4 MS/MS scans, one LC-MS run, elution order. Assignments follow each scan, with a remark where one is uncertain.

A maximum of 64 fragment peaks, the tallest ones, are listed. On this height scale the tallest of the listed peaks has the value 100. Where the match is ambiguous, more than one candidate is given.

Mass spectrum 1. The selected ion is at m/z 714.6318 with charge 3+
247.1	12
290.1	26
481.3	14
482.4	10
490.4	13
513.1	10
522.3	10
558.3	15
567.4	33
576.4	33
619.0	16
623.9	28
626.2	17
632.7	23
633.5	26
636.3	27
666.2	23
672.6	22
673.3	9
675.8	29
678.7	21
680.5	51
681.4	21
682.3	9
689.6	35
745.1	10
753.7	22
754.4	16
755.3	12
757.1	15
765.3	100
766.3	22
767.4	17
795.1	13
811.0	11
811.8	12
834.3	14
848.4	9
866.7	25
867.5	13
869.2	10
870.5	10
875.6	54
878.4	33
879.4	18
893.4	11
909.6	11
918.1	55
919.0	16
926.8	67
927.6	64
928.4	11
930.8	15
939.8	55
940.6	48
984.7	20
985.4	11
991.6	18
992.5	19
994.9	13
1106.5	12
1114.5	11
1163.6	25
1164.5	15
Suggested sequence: (+27.99)-VHKEC(+57.02)C(+57.02)HGDLLEC(+57.02)ADDR (85%)
Mass error: +0.5 ppm | Matched intensity: 56% | Bond coverage: 13 of 16
Fragment matches:
y6+: 765.3
b15++: 926.8
b15-H2O++: 918.1
y15++: 939.8
y14++: 875.6
b11-H2O++: 680.5
b11++: 689.6
y7+: 878.4
b9++: 576.4
b9-H2O++: 567.4
b10-H2O++: 623.9
y5+: 636.3
y2+: 290.1
y10+: 1163.6
b10++: 632.7
y6+ isotope: 766.3
y16+++: 672.6
b16++: 984.7
y7+ isotope: 879.4
y8+: 991.6
y10+ isotope: 1164.5
b13++: 834.3
b7++: 490.4
y9+: 1106.5
y13++: 811.0
b4+: 522.3

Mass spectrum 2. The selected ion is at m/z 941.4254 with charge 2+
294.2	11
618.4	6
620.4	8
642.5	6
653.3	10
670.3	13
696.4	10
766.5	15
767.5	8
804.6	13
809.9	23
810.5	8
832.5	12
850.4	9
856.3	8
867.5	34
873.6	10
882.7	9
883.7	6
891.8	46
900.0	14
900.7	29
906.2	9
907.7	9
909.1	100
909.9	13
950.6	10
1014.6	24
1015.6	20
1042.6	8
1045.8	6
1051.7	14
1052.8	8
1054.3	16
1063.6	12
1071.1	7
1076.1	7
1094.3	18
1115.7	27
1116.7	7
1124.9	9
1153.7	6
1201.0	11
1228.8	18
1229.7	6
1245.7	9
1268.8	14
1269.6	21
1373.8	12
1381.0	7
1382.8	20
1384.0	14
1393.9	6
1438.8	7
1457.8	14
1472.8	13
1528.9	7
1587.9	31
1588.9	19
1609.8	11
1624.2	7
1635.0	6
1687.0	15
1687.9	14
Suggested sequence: GHGATNDLTFTEEVDM(+15.99)K selected as M+1 (98%)
Matched intensity: 31% | Bond coverage: 6 of 16
Fragment matches:
y7+ or b9+: 867.5
b15+: 1587.9
b11+ or y9+: 1115.7
y8+ or b10+: 1014.6
b15+ isotope: 1588.9
y10+: 1228.8
y6+ or b8+: 766.5
y15+: 1687.0
y15+ isotope: 1687.9
y12+: 1457.8
b14+: 1472.8
b13+: 1373.8
y2+: 294.2
b7+: 653.3
y7-NH3+ or b9-NH3+: 850.4
y5-NH3+: 620.4
y10+ isotope: 1229.7

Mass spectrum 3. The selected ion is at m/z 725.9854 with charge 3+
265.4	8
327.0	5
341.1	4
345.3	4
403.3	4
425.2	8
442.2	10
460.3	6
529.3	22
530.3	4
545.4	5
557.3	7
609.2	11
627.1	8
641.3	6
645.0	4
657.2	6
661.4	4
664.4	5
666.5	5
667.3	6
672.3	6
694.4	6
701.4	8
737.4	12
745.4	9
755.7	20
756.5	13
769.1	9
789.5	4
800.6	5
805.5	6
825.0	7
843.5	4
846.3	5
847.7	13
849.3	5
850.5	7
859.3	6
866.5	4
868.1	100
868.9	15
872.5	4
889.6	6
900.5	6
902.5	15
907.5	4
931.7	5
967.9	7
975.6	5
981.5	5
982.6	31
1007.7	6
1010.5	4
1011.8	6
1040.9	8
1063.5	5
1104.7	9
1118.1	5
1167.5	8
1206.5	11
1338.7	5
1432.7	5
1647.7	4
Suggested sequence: PDNDPQGPWC(+57.02)YTTDPEKR (99%)
Mass error: +0.8 ppm | Matched intensity: 42% | Bond coverage: 8 of 17
Fragment matches:
y14++: 868.1
y16++: 982.6
y4+: 529.3
y12++: 755.7
b4+: 442.2
y6+: 745.4
y4++: 265.4
b10+: 1167.5
b4-NH3+: 425.2
b6+: 667.3
y7+: 846.3
b3+: 327.0
b14+: 1647.7
y4+ isotope: 530.3

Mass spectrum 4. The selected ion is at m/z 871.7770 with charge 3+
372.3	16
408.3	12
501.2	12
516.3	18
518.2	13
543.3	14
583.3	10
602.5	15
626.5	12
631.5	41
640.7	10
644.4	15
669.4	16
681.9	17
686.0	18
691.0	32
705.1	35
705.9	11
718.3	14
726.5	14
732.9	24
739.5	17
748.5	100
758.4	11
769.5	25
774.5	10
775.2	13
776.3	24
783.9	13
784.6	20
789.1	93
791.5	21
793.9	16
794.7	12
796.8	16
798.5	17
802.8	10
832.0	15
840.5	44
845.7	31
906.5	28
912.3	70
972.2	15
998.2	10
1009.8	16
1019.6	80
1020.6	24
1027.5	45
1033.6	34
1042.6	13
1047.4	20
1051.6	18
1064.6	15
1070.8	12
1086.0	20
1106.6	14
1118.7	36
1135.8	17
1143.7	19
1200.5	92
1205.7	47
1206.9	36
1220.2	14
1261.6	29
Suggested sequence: TILDDLRAED(-18.01)HFSVIDFNQNIR (70%); alternatively TILDDLRAE(-18.01)DHFSVIDFNQNIR (10%); alternatively TILDD(-18.01)LRAEDHFSVIDFNQNIR (10%)
Fragment matches (top candidate):
b13++: 748.5
b14-H2O++: 789.1
y20++: 1200.5
y8+: 1019.6
b16++: 912.3
y10+: 1205.7
b9+: 1027.5
b11++: 631.5
y9+: 1118.7
y10+ isotope: 1206.9
b12++: 705.1
b18-H2O++: 1033.6
b15-H2O++: 845.7
b11+: 1261.6
y7+: 906.5
y8+ isotope: 1020.6
y6+: 791.5
y18++: 1086.0
y19++: 1143.7
b13-H2O++: 739.5
y13++: 793.9
y16++: 972.2
y5+: 644.4
b19++ or b10-H2O+: 1106.6
b21++: 1220.2
b18++: 1042.6
y5-H2O+: 626.5
y6-NH3+: 774.5

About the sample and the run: Organism: Homo sapiens. Plasma proteomics of human participants challenged with wild-type toxigenic or toxin-negative Salmonella Typhi, compared with uninfected baseline samples. The study asks which host proteins are released in response to typhoid toxin during bacteraemia. Sample details: material: blood plasma, immunodepleted of 14 abundant proteins. For digestion, trypsin was used. Mass spectrometer: LTQ Orbitrap Elite. Fragmentation method: CID. Expect fragment mass errors of up to 0.5 m/z.